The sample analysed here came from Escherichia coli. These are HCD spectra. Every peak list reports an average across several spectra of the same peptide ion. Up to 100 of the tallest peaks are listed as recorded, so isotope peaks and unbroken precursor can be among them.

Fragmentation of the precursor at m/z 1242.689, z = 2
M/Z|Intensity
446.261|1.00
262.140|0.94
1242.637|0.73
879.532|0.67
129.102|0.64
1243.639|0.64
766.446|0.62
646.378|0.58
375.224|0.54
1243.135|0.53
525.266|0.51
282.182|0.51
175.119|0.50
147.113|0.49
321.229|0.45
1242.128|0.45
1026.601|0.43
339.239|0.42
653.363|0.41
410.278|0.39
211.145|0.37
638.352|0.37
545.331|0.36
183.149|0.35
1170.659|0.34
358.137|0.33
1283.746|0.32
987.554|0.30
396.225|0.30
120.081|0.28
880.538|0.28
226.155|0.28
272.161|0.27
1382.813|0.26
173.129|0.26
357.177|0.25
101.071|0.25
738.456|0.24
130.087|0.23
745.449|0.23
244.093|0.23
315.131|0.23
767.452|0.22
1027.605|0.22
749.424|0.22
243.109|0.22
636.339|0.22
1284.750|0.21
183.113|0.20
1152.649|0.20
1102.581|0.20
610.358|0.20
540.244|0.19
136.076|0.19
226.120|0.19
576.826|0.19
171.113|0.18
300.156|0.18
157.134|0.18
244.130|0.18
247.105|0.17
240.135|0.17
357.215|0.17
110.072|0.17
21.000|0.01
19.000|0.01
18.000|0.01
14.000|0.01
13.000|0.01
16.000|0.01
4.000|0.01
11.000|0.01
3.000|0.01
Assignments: 147.113 (y1), 262.140 (y2), 375.224 (y3), 446.261 (y4), 545.331 (y5), 646.378 (y6), 745.449 (y7), 987.554 (y10), 1102.581 (y11), 226.155 (b2), 339.239 (b3), 410.278 (b4), 653.363 (b6), 766.446 (b7), 879.532 (b8), 1026.601 (b9), 1170.659 (b11), 1283.746 (b12), 1382.813 (b13), 749.424 (b14(2+)), 129.102 (y1-18), 130.087 (y1-17), 244.130 (y2-18), 357.215 (y3-18), 321.229 (b3-18), 636.339 (b6-17), 1152.649 (b11-18), 738.456 (a7), 171.113 (int VA), 183.149 (int PL-28), 211.145 (int PL), 243.109 (int GGQ), 244.093 (int NE), 272.161 (int TVA), 282.182 (int PLA), 300.156 (int ALD), 315.131 (int ANE), 357.177 (int NEL), 358.137 (int DGGQ), 396.225 (int PLAN), 525.266 (int PLANE), 638.352 (int PLANEL), 101.071 (Imm-Q), 120.081 (Imm-F), 767.452 (b7 13C), 880.538 (b8 13C), 1027.605 (b9 13C), 1284.750 (b12 13C)
Suggested sequence: KPLANELLFGSLVDGGQVTVALDK (0.99)
Modifications: none
Molecular formula: C112H186N28O35
Intensity explained: 77%
Source protein: ATP-dependent Clp protease ATP-binding subunit ClpA (clpA, P0ABH9)
Protein positions: 714-737
Species: Escherichia coli